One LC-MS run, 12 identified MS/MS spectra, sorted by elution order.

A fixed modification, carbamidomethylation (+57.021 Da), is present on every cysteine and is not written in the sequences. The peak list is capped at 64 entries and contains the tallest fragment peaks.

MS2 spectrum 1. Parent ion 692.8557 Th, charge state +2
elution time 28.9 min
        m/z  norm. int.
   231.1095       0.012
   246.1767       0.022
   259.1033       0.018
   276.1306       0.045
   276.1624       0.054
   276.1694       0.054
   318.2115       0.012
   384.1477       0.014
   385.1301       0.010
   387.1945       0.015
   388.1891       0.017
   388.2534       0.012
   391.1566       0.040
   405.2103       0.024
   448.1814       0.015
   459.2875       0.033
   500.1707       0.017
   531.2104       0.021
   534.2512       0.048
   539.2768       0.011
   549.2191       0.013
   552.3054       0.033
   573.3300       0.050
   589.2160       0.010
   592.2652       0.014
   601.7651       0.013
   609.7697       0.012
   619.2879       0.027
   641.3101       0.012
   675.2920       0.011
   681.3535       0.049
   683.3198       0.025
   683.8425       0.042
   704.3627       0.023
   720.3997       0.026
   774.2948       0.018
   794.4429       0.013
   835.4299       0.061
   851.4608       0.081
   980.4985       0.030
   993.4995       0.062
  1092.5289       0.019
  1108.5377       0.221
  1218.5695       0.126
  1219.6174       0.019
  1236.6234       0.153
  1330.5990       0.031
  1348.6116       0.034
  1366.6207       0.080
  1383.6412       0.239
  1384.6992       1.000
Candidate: FKEEGIEYTIR 0.90
Calculated mass: 1383.7034 Da | Precursor mass error: -4.8 ppm | Matched intensity: 48%
Assigned peaks: 276.1694 b2 | 388.1891 b3-NH3 | 405.2103 b3 | 534.2512 b4 | 552.3054 y4 | 681.3535 y5 | 683.8425 parent-H2O^2 | 704.3627 b6 | 794.4429 y6 | 851.4608 y7 | 980.4985 y8 | 1092.5289 y9-NH3 | 1219.6174 y10-H2O | 1384.6992 parent
Further peaks fit a co-eluting peptide: FQDGTDFNAAAVK (2+, m/z 692.33): 276.1306 b2 | 388.2534 y4 | 391.1566 b3 | 448.1814 b4 | 459.2875 y5 | 573.3300 y6 | 720.3997 y7 | 835.4299 y8 | 993.4995 y10

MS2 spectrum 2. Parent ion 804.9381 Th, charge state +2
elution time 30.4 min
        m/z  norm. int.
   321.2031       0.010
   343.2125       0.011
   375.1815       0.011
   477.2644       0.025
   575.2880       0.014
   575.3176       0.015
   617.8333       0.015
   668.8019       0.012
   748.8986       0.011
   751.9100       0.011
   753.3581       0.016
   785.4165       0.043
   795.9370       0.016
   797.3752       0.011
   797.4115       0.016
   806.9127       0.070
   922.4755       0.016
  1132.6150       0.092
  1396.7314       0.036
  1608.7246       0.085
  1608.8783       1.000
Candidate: IVYTPLHGTGNIPAR 0.90
Calculated mass: 1607.8784 Da | Precursor mass error: -10.4 ppm | Matched intensity: 81%
Assigned peaks: 343.2125 y3 | 477.2644 b4 | 785.4165 y8 | 795.9370 parent-H2O^2 | 922.4755 y9 | 1132.6150 y11 | 1396.7314 y13 | 1608.8783 parent

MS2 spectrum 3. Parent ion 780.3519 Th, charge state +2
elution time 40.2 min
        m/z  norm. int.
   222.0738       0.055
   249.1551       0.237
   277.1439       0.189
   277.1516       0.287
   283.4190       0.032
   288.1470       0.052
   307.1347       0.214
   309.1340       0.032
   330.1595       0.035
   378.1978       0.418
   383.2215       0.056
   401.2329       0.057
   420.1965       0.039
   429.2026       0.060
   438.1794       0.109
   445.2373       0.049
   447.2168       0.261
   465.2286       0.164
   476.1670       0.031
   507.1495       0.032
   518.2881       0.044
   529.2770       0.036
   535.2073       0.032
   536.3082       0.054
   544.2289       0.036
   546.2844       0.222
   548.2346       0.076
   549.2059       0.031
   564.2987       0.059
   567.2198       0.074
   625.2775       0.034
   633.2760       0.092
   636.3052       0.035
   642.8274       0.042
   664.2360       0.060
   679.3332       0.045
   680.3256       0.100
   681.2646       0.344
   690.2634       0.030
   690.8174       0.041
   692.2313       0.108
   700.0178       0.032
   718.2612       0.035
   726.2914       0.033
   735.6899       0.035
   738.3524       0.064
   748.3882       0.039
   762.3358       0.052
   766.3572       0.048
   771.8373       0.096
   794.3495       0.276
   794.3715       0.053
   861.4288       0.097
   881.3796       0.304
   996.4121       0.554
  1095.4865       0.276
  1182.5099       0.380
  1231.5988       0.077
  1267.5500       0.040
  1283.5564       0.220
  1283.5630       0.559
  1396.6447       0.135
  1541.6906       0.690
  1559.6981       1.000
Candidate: YLTSVDSINEMCK 0.99
Calculated mass: 1558.7007 Da | Precursor mass error: -7.4 ppm | Matched intensity: 69%
Assigned peaks: 249.1551 a2 | 277.1516 b2 | 378.1978 b3 | 438.1794 y3 | 447.2168 b4-H2O | 465.2286 b4 | 536.3082 a5 | 546.2844 b5-H2O | 548.2346 y9^2 | 549.2059 y4-H2O | 564.2987 b5 | 567.2198 y4 | 633.2760 y11-H2O^2 | 664.2360 y5-NH3 | 679.3332 b6 | 681.2646 y5 | 766.3572 b7 | 771.8373 parent-NH3^2 | 794.3495 y6 | 861.4288 b8-H2O | 881.3796 y7 | 996.4121 y8 | 1095.4865 y9 | 1182.5099 y10 | 1283.5630 y11 | 1396.6447 y12 | 1559.6981 parent

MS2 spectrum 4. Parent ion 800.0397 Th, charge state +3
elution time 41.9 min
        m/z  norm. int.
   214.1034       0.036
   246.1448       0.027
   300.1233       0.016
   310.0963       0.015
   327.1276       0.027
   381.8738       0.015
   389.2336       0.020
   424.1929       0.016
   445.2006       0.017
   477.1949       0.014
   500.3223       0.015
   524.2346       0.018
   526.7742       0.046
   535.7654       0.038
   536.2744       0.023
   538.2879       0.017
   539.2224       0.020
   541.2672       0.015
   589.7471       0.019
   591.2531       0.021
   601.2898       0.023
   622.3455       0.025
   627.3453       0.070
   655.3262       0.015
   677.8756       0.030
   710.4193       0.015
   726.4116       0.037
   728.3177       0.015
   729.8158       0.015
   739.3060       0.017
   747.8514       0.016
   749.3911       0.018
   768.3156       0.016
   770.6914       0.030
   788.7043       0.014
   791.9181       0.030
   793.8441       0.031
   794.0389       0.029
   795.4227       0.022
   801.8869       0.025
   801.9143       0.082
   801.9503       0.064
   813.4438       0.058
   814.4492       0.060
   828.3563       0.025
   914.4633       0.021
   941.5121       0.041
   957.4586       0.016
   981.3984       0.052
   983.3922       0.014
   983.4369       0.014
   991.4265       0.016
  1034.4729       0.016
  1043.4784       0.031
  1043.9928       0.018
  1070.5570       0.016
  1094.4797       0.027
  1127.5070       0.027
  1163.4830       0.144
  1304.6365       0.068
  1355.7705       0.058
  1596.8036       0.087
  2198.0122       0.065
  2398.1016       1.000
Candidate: AEIGDHDENISYEQSIAHLEK 0.90
Calculated mass: 2397.1084 Da | Precursor mass error: -4.7 ppm | Matched intensity: 50%
Assigned peaks: 389.2336 y3 | 539.2224 b10-NH3^2 | 591.2531 b11^2 | 710.4193 y6 | 728.3177 b13-H2O^2 | 794.0389 parent-H2O^3 | 981.3984 b9 | 1034.4729 y18-NH3^2 | 1094.4797 b10 | 1163.4830 b11-H2O | 1304.6365 y11 | 2198.0122 y19 | 2398.1016 parent

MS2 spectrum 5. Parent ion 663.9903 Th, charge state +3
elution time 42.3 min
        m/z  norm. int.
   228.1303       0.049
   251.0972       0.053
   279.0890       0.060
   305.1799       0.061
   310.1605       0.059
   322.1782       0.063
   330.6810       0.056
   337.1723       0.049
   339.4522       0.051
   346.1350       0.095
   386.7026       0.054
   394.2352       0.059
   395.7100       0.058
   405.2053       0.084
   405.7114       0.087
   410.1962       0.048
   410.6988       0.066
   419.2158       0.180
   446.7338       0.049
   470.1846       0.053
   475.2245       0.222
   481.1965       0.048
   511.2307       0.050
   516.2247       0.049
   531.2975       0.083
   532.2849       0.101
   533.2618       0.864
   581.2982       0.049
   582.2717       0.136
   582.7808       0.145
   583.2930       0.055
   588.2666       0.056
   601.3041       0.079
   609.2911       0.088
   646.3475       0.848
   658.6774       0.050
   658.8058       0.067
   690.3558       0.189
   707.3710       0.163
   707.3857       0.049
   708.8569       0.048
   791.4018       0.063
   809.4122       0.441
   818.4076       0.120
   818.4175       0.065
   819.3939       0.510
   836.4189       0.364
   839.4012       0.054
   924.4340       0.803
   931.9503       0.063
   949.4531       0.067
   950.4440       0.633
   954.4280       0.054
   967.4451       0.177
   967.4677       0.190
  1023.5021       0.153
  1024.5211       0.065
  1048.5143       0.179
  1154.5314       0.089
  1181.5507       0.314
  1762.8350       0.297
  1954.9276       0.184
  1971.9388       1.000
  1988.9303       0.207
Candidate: QVAIHSAEMVDYLNNTGK 0.99
Calculated mass: 1988.9626 Da | Precursor mass error: -6.8 ppm | Matched intensity: 66%
Assigned peaks: 228.1303 b2 | 305.1799 y3 | 310.1605 b6-NH3^2 | 394.2352 b4-H2O | 405.2053 y7^2 | 410.1962 b8-NH3^2 | 419.2158 y4 | 475.2245 b9-H2O^2 | 531.2975 b5-H2O | 532.2849 b5-NH3 | 533.2618 y5 | 582.2717 b11-H2O^2 | 646.3475 y6 | 690.3558 b7-NH3 | 707.3857 b7 | 791.4018 y7-H2O | 809.4122 y7 | 818.4175 b8-H2O | 819.3939 b8-NH3 | 836.4189 b8 | 924.4340 y8 | 949.4531 b9-H2O | 950.4440 b9-NH3 | 967.4677 b9 | 1023.5021 y9 | 1048.5143 b10-H2O | 1154.5314 y10 | 1181.5507 b11 | 1762.8350 y16

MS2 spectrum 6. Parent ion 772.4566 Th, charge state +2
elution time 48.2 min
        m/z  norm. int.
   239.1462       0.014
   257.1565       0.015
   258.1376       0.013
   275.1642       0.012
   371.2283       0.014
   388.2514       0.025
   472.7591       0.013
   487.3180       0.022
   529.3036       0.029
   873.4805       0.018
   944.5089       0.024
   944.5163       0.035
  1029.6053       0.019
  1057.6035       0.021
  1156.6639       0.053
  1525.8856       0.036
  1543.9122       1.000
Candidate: ITLRPYEAIVIQK 0.90
Calculated mass: 1542.9134 Da | Precursor mass error: -9.5 ppm | Matched intensity: 92%
Assigned peaks: 371.2283 y3-NH3 | 388.2514 y3 | 472.7591 b8^2 | 487.3180 y4 | 529.3036 b9^2 | 873.4805 b7 | 944.5163 b8 | 1029.6053 a9 | 1057.6035 b9 | 1156.6639 b10 | 1543.9122 parent

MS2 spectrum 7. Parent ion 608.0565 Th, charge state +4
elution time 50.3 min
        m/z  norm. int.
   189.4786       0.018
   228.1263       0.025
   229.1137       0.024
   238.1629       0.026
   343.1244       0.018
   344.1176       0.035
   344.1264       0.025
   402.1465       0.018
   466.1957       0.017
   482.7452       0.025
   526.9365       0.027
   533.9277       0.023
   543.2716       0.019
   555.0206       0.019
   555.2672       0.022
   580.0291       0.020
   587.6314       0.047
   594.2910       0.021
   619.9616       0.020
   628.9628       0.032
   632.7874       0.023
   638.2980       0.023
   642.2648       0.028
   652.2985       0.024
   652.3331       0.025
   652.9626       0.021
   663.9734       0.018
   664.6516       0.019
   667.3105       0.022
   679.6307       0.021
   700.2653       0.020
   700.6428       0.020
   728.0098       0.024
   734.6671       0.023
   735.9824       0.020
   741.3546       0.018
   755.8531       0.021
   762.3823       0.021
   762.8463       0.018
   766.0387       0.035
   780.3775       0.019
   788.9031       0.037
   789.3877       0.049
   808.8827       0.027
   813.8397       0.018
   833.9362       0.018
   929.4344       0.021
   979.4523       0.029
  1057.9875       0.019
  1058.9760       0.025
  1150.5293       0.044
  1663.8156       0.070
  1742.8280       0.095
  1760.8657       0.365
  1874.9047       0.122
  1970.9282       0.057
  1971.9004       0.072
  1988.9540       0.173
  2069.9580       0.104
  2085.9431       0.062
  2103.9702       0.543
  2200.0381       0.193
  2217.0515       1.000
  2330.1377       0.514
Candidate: VLLDNNPSPTREEVRDWFNK 0.90
Calculated mass: 2428.2135 Da | Precursor mass error: -6.8 ppm | Matched intensity: 77%
Assigned peaks: 344.1176 DNN internal | 482.7452 y7^2 | 555.0206 y18^4 | 555.2672 y13^3 | 587.6314 y14^3 | 594.2910 y4 | 652.3331 b6-NH3 | 780.3775 y12-NH3^2 | 788.9031 y12^2 | 929.4344 y15-NH3^2 | 1663.8156 y13 | 1742.8280 y14-H2O | 1760.8657 y14 | 1874.9047 y15 | 1970.9282 y16-H2O | 1971.9004 y16-NH3 | 1988.9540 y16 | 2085.9431 y17-H2O | 2103.9702 y17 | 2200.0381 y18-NH3 | 2217.0515 y18 | 2330.1377 y19

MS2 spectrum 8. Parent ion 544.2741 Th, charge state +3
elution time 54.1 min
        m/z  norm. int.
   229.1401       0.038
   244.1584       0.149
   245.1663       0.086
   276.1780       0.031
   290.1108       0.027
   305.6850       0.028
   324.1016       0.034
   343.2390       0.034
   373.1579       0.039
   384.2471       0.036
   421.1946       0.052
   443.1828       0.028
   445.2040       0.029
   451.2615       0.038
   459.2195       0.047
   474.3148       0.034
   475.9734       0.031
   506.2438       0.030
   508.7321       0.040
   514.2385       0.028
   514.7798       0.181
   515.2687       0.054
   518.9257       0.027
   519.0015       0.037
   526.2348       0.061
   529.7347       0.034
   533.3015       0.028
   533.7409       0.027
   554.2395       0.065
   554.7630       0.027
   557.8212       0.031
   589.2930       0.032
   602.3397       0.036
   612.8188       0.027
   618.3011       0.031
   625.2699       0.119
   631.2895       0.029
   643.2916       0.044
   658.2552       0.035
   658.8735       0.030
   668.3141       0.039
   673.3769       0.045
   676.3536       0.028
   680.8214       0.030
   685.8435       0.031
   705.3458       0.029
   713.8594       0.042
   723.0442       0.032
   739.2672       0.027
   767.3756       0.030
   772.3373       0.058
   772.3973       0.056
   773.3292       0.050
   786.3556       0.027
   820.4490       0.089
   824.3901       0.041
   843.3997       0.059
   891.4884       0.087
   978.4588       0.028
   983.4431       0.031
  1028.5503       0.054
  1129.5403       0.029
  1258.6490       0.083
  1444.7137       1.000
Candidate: SVGEMVHAFASATVPK 0.99
Calculated mass: 1629.8185 Da | Precursor mass error: -11.0 ppm | Matched intensity: 47%
Assigned peaks: 343.2390 y3 | 506.2438 b10-H2O^2 | 514.7798 y10^2 | 515.2687 y15^3 | 602.3397 y6 | 673.3769 y7 | 685.8435 y13-NH3^2 | 713.8594 y14-H2O^2 | 772.3973 y15^2 | 820.4490 y8 | 891.4884 y9 | 1028.5503 y10 | 1258.6490 y12 | 1444.7137 y14

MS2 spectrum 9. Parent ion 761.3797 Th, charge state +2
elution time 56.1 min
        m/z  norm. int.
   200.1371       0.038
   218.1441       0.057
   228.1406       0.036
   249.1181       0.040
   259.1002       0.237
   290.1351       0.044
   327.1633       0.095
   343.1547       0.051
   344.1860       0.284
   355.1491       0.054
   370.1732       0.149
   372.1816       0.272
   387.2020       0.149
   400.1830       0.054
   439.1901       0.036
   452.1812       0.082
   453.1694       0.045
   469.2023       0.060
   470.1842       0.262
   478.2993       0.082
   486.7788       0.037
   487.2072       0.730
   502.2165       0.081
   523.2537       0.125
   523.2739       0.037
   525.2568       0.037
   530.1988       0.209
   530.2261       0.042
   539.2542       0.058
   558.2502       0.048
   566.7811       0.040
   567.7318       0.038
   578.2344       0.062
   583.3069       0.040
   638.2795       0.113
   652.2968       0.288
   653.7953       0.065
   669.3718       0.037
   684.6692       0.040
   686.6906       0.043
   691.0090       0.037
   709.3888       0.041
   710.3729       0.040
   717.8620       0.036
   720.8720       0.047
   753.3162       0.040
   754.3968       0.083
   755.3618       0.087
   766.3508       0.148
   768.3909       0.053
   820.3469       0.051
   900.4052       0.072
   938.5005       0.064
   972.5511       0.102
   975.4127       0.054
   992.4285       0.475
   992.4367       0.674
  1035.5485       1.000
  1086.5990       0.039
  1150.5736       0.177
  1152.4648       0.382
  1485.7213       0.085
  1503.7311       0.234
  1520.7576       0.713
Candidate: SGNIDPAIM[Oxidation]EFIAK 0.99
Calculated mass: 1520.7545 Da | Precursor mass error: -6.3 ppm | Matched intensity: 36%
Assigned peaks: 200.1371 y2-H2O | 218.1441 y2 | 259.1002 b3 | 372.1816 b4 | 400.1830 GNID internal | 469.2023 b5-H2O | 470.1842 b5-NH3 | 478.2993 y4 | 487.2072 b5 | 566.7811 y10-H2O^2 | 638.2795 b7-NH3 | 717.8620 y13^2 | 768.3909 b8 | 938.5005 y8 | 1035.5485 y9 | 1150.5736 y10

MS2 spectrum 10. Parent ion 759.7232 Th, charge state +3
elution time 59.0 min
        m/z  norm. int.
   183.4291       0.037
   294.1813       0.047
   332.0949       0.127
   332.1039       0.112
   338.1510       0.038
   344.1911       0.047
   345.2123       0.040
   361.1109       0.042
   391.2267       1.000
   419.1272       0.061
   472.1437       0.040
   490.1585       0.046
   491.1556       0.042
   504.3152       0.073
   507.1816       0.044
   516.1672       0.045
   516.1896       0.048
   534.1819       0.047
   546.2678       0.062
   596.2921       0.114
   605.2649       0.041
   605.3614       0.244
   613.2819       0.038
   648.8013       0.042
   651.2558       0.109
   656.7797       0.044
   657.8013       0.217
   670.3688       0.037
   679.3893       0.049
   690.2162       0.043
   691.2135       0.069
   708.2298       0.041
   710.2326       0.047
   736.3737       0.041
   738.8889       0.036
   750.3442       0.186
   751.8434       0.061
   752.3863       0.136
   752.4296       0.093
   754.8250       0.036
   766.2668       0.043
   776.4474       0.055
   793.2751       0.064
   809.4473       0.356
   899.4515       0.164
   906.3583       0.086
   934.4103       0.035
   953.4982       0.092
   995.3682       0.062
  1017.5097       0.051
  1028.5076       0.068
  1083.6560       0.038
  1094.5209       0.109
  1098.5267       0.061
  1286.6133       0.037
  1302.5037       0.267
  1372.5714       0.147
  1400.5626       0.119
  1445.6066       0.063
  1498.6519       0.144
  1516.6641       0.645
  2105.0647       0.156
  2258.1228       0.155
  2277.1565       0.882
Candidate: ATAQTDNVHRPFYPMLIFR 0.90
Calculated mass: 2276.1524 Da | Precursor mass error: -2.0 ppm | Matched intensity: 9%
Assigned peaks: 596.2921 b11^2 | 670.3688 y10^2 | 679.3893 y5 | 738.8889 y11^2 | 776.4474 y6 | 953.4982 y15^2 | 1017.5097 y16^2 | 1094.5209 b10 | 2105.0647 y17

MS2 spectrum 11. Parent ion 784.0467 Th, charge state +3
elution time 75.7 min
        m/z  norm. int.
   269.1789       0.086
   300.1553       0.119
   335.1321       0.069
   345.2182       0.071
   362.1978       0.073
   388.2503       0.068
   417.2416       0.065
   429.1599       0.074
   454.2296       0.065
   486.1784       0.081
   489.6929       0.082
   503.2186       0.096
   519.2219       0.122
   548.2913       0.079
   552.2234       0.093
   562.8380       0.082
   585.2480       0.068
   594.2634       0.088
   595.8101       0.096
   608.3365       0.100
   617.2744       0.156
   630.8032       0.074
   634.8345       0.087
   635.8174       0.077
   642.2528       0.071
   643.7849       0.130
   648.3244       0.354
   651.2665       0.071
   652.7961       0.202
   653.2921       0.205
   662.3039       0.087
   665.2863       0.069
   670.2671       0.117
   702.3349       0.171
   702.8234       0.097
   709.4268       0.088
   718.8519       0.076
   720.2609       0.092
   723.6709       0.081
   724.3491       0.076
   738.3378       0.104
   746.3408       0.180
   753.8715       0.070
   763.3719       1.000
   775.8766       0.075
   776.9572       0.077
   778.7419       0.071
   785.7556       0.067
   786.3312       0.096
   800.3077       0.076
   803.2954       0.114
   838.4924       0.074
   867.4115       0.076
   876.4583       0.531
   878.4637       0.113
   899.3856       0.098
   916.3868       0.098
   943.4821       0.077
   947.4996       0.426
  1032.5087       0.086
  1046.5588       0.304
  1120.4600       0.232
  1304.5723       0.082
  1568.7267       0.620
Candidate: SGETEDTTIADLAVALNTCQIK 0.90
Calculated mass: 2349.1370 Da | Precursor mass error: -8.0 ppm | Matched intensity: 39%
Assigned peaks: 300.1553 IAD internal | 388.2503 y3 | 486.1784 b5-H2O | 548.2913 y4 | 720.2609 b7 | 746.3408 y6-NH3 | 763.3719 y6 | 803.2954 b8-H2O | 876.4583 y7 | 916.3868 b9-H2O | 947.4996 y8 | 1046.5588 y9 | 1120.4600 b11 | 1304.5723 b13

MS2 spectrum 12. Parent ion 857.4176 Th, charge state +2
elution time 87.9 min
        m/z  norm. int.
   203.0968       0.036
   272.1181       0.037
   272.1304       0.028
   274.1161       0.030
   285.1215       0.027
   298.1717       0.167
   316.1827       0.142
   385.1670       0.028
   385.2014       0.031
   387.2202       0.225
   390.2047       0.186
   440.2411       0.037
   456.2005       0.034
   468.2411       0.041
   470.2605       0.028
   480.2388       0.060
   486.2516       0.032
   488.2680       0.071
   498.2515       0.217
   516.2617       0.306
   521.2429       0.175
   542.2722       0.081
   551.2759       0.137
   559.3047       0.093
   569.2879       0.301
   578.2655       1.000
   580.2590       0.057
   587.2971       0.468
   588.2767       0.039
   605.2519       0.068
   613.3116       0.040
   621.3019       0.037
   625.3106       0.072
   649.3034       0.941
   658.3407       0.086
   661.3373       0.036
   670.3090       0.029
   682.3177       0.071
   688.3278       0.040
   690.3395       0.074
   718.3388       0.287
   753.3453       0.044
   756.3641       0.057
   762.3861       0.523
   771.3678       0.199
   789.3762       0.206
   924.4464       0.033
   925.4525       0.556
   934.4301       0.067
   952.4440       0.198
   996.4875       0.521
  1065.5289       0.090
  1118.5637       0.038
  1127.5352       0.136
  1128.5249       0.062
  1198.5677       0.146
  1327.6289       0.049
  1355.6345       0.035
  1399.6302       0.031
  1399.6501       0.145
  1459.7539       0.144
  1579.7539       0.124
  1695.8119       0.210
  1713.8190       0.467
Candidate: TTLAEAMAYLAGMTNR 0.99
Calculated mass: 1712.8226 Da | Precursor mass error: -1.1 ppm | Matched intensity: 79%
Assigned peaks: 272.1304 y2-NH3 | 298.1717 b3-H2O | 316.1827 b3 | 387.2202 b4 | 390.2047 y3 | 488.2680 a5 | 498.2515 b5-H2O | 516.2617 b5 | 521.2429 y4 | 559.3047 a6 | 569.2879 b6-H2O | 578.2655 y5 | 587.2971 b6 | 649.3034 y6 | 690.3395 a7 | 718.3388 b7 | 756.3641 y14^2 | 762.3861 y7 | 771.3678 b8-H2O | 789.3762 b8 | 924.4464 a9 | 925.4525 y8 | 934.4301 b9-H2O | 952.4440 b9 | 996.4875 y9 | 1065.5289 b10 | 1118.5637 b11-H2O | 1127.5352 y10 | 1198.5677 y11 | 1713.8190 parent

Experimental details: Protein digestion was performed with trypsin.